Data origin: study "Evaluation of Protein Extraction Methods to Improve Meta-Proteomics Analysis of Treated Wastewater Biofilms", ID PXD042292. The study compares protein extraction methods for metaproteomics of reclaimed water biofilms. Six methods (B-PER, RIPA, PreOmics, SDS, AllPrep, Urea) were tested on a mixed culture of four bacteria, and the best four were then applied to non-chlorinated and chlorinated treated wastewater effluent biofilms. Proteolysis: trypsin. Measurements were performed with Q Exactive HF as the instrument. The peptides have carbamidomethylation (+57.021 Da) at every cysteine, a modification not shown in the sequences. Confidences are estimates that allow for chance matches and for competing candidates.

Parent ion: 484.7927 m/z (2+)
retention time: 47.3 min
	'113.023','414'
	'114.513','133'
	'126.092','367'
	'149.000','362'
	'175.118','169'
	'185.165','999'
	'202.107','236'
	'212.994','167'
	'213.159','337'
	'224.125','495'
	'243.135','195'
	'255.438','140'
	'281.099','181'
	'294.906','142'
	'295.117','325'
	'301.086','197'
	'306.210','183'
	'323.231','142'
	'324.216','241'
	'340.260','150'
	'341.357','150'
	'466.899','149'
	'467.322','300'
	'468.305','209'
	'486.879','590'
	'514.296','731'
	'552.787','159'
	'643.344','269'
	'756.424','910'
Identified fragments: 175.118 y1 | 514.296 y4 | 643.344 y5 | 756.424 y6 | 213.159 b2 | 185.165 a2
Possible identities: {"VILEPLER": "high"}
Modifications: none
Elemental formula: C44H77N11O13
Precursor error: +0.6 ppm
Explained intensity: 38%
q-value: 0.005
From protein: DNA-directed RNA polymerase subunit alpha (rpoA, S7WH16)
Residues: 26-33
Species: Acinetobacter junii
Precursor neutral mass: 967.571 Da
Order not shown by the fragments: V1-I2, P5-E7